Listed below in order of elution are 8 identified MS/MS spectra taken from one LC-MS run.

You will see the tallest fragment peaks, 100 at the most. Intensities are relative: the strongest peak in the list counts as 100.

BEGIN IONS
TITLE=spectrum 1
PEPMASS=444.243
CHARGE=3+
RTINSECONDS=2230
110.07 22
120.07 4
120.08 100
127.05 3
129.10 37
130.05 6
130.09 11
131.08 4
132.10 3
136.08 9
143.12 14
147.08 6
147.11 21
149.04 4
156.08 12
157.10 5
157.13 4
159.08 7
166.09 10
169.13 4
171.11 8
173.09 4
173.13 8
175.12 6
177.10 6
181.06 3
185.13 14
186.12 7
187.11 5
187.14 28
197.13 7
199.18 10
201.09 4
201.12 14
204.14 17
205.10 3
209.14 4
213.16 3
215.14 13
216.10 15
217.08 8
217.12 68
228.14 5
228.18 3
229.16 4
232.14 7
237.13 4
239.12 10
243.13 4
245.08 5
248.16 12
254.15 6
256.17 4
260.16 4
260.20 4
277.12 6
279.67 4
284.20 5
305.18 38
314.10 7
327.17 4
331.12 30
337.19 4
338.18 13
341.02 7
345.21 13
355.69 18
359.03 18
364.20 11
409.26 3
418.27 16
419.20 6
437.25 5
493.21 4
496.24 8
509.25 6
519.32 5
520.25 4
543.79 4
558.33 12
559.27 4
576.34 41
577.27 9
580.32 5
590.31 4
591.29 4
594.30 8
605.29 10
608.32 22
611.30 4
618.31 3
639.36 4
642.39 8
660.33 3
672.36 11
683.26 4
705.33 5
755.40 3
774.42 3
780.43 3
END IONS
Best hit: VTHVNGFGTITGK
How sure: very high
Calculated mass: 1329.7041 Da
Protein: Dihydrolipoyl dehydrogenase (dldh, Q803L1)
Protein positions: 146-158
Precursor neutral mass: 1329.707 Da
Assignments: 147.11 [y1], 204.14 [y2], 305.18 [y3], 418.27 [y4], 519.32 [y5], 260.16 [y5^2], 576.34 [y6], 780.43 [y8], 201.12 [b2], 338.18 [b3], 437.25 [b4], 608.32 [b6], 129.10 [y1-H2O], 130.09 [y1-NH3], 186.12 [y2-H2O], 187.11 [y2-NH3], 558.33 [y6-H2O], 279.67 [y6-H2O^2], 590.31 [b6-H2O], 591.29 [b6-NH3], 173.13 [a2], 409.26 [a4], 580.32 [a6], 110.07 [Imm-H], 120.08 [Imm-F]

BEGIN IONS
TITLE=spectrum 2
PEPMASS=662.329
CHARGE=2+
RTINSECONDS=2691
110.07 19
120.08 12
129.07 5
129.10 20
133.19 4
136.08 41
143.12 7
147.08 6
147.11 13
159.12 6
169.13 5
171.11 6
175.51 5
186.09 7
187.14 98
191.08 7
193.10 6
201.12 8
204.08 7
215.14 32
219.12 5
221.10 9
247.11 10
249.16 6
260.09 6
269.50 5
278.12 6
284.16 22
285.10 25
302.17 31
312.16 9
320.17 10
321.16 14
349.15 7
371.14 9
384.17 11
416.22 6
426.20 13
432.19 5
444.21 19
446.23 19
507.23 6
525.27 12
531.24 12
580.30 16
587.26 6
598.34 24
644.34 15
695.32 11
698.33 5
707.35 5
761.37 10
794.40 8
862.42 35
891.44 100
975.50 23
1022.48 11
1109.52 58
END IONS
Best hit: TISMPVDSASTSK
How sure: very high
Calculated mass: 1322.6388 Da
Protein: Unconventional myosin-VIIb isoform X1 (myo7ba, A0AB32TRG3)
Protein positions: 1323-1335
Precursor neutral mass: 1322.643 Da
Assignments: 147.11 [y1], 580.30 [y6], 695.32 [y7], 794.40 [y8], 891.44 [y9], 446.23 [y9^2], 1022.48 [y10], 1109.52 [y11], 215.14 [b2], 302.17 [b3], 129.10 [y1-H2O], 284.16 [b3-H2O], 187.14 [a2], 201.12 [internal IS], 312.16 [internal PVD]

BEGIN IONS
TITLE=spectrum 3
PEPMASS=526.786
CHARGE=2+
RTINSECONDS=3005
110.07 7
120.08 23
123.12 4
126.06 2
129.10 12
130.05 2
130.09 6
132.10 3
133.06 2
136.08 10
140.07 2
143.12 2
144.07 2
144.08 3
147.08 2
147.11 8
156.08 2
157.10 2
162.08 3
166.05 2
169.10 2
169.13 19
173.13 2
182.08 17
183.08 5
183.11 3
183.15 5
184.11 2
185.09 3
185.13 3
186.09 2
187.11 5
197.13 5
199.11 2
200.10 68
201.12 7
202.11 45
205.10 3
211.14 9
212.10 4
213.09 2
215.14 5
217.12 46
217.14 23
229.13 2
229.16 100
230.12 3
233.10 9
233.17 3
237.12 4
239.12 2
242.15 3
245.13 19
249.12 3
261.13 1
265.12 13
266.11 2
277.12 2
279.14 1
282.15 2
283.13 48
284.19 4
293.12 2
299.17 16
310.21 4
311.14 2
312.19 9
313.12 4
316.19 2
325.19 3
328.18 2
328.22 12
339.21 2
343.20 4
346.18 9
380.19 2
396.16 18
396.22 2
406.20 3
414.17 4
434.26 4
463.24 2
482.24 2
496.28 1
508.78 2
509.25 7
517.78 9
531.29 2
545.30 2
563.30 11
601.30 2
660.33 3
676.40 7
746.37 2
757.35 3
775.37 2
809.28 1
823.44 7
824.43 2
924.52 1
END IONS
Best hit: QTFIESSIK
How sure: high
Calculated mass: 1051.5550 Da
Protein: Acidic mammalian chitinase (chia.4, Q7SYA8)
Protein positions: 117-125
Precursor neutral mass: 1051.557 Da
Assignments: 147.11 [y1], 434.26 [y4], 563.30 [y5], 676.40 [y6], 823.44 [y7], 924.52 [y8], 230.12 [b2], 129.10 [y1-H2O], 130.09 [y1-NH3], 545.30 [y5-H2O], 212.10 [b2-H2O], 213.09 [b2-NH3], 601.30 [b5-H2O], 775.37 [b7-H2O], 517.78 [precursor-H2O^2], 120.08 [Imm-F]

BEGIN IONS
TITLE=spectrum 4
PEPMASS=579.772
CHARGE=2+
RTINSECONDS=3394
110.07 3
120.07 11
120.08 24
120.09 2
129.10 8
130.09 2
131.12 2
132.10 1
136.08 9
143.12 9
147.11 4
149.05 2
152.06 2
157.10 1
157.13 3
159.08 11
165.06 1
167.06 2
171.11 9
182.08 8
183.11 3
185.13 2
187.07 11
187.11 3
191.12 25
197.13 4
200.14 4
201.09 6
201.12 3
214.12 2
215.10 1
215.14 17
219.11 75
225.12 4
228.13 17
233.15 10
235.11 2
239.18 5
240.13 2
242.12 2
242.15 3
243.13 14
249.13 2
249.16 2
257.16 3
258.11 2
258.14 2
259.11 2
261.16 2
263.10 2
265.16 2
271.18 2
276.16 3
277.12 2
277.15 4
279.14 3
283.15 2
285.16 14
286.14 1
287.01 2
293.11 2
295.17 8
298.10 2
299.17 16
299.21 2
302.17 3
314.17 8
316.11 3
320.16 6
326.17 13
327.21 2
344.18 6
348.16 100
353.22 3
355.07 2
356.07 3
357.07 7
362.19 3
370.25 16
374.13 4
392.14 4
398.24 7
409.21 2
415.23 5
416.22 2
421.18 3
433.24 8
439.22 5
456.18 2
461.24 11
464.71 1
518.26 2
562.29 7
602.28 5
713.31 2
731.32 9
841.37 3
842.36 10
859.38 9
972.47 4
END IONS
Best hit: DALQEYYEK
How sure: high
Calculated mass: 1157.5241 Da
Protein: 1-acyl-sn-glycerol-3-phosphate acyltransferase gamma isoform X1 (agpat3, A0AC58IBI8)
Protein positions: 282-290
Precursor neutral mass: 1157.529 Da
Assignments: 147.11 [y1], 276.16 [y2], 439.22 [y3], 602.28 [y4], 731.32 [y5], 859.38 [y6], 972.47 [y7], 187.07 [b2], 129.10 [y1-H2O], 130.09 [y1-NH3], 258.14 [y2-H2O], 713.31 [y5-H2O], 841.37 [y6-H2O], 842.36 [y6-NH3], 421.18 [y6-H2O^2], 159.08 [a2], 136.08 [Imm-Y]

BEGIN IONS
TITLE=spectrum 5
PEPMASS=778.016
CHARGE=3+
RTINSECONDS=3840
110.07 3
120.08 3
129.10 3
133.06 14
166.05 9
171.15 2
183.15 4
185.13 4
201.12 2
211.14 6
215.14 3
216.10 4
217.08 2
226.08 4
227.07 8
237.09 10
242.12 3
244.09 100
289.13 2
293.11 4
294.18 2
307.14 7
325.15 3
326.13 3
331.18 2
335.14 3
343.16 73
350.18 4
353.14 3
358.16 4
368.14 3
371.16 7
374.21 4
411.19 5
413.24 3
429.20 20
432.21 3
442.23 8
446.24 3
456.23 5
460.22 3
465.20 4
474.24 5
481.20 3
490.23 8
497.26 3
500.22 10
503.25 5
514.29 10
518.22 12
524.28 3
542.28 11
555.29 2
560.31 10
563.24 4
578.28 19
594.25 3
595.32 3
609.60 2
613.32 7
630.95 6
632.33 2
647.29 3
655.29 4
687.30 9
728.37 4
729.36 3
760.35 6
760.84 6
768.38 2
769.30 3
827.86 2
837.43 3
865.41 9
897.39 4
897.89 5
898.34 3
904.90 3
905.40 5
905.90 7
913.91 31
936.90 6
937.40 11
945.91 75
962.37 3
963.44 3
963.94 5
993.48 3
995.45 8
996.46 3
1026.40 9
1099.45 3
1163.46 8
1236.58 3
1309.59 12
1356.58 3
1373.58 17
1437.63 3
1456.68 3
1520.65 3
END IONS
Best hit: DQVVPGSEFPLHQENSNM[+15.9949]C[+57.0215]K
How sure: very high
Calculated mass: 2331.0260 Da
Protein: Microsomal triglyceride transfer protein large subunit (mttp, A0A0R4IVV0)
Protein positions: 858-877
Precursor neutral mass: 2331.026 Da
Assignments: 307.14 [y2], 769.30 [y6], 898.34 [y7], 1026.40 [y8], 1163.46 [y9], 1373.58 [y11], 687.30 [y11^2], 1520.65 [y12], 760.84 [y12^2], 897.39 [y15^2], 945.91 [y16^2], 995.45 [y17^2], 244.09 [b2], 343.16 [b3], 442.23 [b4], 129.10 [y1-H2O], 1309.59 [y11-CH4SO], 1356.58 [y11-NH3], 913.91 [y16-CH4SO^2], 936.90 [y16-H2O^2], 937.40 [y16-NH3^2], 963.44 [y17-CH4SO^2], 226.08 [b2-H2O], 227.07 [b2-NH3], 325.15 [b3-H2O], 326.13 [b3-NH3], 216.10 [a2], 183.15 [internal PL-CO], 211.14 [internal PL], 217.08 [internal SE], 371.16 [internal PGSE], 518.22 [internal PGSEF], 110.07 [Imm-H], 120.08 [Imm-F], 897.89 [y15^2 isotope], 963.94 [y17-CH4SO^2 isotope]

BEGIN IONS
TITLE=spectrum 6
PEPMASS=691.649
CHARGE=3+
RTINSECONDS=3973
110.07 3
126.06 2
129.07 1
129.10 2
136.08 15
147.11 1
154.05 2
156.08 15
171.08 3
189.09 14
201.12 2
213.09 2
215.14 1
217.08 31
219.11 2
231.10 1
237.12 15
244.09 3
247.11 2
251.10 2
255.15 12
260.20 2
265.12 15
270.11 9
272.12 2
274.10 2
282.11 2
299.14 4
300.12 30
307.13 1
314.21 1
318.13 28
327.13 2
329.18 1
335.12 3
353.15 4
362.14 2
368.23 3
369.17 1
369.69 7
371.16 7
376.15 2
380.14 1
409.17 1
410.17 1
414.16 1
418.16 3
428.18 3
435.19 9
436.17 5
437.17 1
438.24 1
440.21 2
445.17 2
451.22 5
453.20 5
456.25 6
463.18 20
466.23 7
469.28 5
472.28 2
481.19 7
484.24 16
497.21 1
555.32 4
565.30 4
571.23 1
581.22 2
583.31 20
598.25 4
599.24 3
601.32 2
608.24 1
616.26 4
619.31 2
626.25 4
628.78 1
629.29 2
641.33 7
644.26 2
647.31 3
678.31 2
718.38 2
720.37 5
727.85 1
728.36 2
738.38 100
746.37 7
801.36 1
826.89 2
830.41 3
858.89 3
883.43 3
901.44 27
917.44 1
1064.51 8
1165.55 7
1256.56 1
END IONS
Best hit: AGDIDM[+15.9949]VVSDHSPC[+57.0215]TPDLK
How sure: high
Calculated mass: 2071.9191 Da
Protein: allantoinase (zgc:103559, A0AB13ABT0)
Protein positions: 305-323
Precursor neutral mass: 2071.925 Da
Assignments: 147.11 [y1], 260.20 [y2], 472.28 [y4], 830.41 [y7], 917.44 [y8], 1256.56 [y11], 628.78 [y11^2], 678.31 [y12^2], 727.85 [y13^2], 801.36 [y14^2], 858.89 [y15^2], 129.07 [b2], 244.09 [b3], 129.10 [y1-H2O], 555.32 [y5-H2O], 826.89 [y15-CH4SO^2], 110.07 [Imm-H]

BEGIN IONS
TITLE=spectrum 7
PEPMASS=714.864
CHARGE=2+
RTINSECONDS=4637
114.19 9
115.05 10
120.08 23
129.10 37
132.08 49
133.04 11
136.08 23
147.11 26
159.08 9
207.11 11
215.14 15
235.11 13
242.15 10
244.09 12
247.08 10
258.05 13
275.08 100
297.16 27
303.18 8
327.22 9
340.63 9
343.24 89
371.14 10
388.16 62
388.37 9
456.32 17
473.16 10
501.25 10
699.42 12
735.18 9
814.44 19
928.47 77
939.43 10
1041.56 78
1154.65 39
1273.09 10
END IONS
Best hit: NC[+57.0215]LINDNELPVK
How sure: very high
Calculated mass: 1427.7079 Da
Protein: Importin-7 (ipo7, Q6NYN3)
Protein positions: 503-514
Precursor neutral mass: 1427.713 Da
Assignments: 147.11 [y1], 343.24 [y3], 456.32 [y4], 814.44 [y7], 928.47 [y8], 1041.56 [y9], 1154.65 [y10], 275.08 [b2], 388.16 [b3], 501.25 [b4], 129.10 [y1-H2O], 258.05 [b2-NH3], 371.14 [b3-NH3], 247.08 [a2], 244.09 [internal NE], 473.16 [internal NDNE], 133.04 [Imm-C(cam)]

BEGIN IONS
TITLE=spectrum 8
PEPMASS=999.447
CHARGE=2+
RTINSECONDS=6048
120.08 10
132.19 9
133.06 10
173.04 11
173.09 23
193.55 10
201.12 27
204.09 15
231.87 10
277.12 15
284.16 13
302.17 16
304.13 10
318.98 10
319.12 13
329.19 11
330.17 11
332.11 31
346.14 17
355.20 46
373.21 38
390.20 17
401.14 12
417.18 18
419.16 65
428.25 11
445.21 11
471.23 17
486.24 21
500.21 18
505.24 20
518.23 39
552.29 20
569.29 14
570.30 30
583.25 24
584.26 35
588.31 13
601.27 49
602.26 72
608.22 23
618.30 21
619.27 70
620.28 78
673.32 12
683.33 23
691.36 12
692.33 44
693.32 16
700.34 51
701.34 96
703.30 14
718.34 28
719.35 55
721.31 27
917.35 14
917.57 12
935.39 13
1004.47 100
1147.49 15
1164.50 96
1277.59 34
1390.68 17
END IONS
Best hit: SEDFELIC[+57.0215]PNTPDTTMK
How sure: high
Calculated mass: 1996.8758 Da
Protein: Serotransferrin (tfa, B8JL43)
Protein positions: 554-570
Precursor neutral mass: 1996.879 Da
Assignments: 692.33 [y6], 1004.47 [y9], 1164.50 [y10], 1277.59 [y11], 1390.68 [y12], 332.11 [b3], 608.22 [b5], 721.31 [b6], 445.21 [y8-H2O^2], 1147.49 [y10-NH3], 703.30 [b6-H2O], 390.20 [internal FEL], 120.08 [Imm-F]

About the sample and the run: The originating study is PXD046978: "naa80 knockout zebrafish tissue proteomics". This one is from Danio rerio. Tissue lysis in NP-40 buffer, reduction/alkylation, protein aggregation capture on magnetic beads, trypsin/LysC digestion, C18 desalting; nanoLC 50 cm C18, 195 min gradient, Orbitrap Exploris 480 DDA Top15 HCD. Sample details: material: gut; genotype: wild type. Protein cleavage by trypsin. Precursors were fragmented using HCD; instrument: Orbitrap Exploris 480.